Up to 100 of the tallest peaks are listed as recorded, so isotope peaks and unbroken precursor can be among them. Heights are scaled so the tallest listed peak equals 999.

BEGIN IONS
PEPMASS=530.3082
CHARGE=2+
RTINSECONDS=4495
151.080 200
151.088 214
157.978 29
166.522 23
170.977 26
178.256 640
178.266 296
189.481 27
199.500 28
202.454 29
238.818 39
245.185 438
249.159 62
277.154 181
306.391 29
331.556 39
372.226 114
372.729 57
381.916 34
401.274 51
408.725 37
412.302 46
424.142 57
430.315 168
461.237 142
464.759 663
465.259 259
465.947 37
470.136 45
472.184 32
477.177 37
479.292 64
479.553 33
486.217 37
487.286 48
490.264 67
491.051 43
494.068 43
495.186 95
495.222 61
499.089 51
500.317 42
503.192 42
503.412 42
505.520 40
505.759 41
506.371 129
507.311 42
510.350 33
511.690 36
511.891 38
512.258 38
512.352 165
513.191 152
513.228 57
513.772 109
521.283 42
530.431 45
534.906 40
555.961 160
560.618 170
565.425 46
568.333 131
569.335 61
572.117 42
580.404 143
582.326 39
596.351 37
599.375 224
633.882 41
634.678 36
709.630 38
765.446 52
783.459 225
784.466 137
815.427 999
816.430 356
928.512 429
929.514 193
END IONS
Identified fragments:
245.19,y2
249.16,a2
277.15,b2
401.27,y4
461.24,b4
599.38,y6
765.45,y8-H2O
783.46,y8
784.47,y8 M+1
815.43,b8
816.43,b8 M+1
928.51,b9
929.51,b9 M+1
Likeliest peptide: IYPSPTGVLI - 99%
Modifications: none
Molecular formula: C51H82N10O14
Monoisotopic mass: 1058.6012 Da
Matched intensity: 37%
Backbone bonds with an ion: 5 of 9
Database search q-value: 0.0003
From protein: Pre-mRNA-processing-splicing factor 8 (PRPF8, Q6P2Q9)
Location: 1694-1703
Organism: Homo sapiens
Measured neutral mass: 1058.602 Da

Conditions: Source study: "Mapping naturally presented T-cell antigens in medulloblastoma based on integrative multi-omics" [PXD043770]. The specimen is from Homo sapiens. Experimental condition: material: brain tumor tissue; clinical group: medulloblastoma; extract: HLA class I immunoprecipitation (W6/32). No protease digestion was performed before the peptides were measured. The mass spectrometer used was Orbitrap Fusion Lumos, with CID as the fragmentation method.